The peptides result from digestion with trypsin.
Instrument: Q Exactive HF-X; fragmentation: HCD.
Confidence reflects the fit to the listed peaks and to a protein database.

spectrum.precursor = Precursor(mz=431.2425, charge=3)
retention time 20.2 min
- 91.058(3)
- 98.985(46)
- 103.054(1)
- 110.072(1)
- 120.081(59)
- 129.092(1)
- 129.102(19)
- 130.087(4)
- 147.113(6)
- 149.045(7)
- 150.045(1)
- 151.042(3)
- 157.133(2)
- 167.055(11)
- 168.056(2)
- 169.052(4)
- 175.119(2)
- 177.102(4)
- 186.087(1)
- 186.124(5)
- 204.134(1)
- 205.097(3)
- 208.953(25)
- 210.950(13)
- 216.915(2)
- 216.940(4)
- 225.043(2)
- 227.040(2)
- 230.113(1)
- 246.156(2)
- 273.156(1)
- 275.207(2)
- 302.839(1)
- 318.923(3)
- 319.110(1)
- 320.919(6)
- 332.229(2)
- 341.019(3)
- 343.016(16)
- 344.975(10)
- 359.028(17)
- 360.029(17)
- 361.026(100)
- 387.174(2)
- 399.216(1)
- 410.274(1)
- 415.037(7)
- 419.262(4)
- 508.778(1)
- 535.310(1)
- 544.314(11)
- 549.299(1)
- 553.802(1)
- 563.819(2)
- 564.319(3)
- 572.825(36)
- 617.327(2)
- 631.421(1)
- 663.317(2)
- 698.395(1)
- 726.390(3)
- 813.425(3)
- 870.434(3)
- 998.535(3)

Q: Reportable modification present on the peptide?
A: None.

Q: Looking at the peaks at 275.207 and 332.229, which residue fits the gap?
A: For a gap of 57.022, the match is glycine (G), with residue mass 57.021.

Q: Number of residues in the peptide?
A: 13 residues long.

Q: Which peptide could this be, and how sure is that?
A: {"FGGSRTGPLSGKK": "near certain"}

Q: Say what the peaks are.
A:
immonium F 120.081
y12++ 572.825
y1-H2O 129.102
y11++ 544.314
y1 147.113
y1-NH3 130.087
a2 177.102
y4 419.262
b2 205.097
y12-H2O++ 563.819
b7 663.317
y2 275.207
y3 332.229
internal-SGK 273.156
y11-H2O++ 535.310

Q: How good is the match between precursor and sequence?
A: The m/z should be 431.2421 in theory, so the error is +1.0 ppm.

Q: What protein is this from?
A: Probable ATP-dependent RNA helicase DDX5 (Ddx5, Q61656), residues 21 to 33 (other genes whose proteins hold it: 1).

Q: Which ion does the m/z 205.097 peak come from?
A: You are looking at b2 at m/z 205.097, which corresponds to the first 2 residues (FG), charge 1+.

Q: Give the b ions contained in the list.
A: b2 and b7.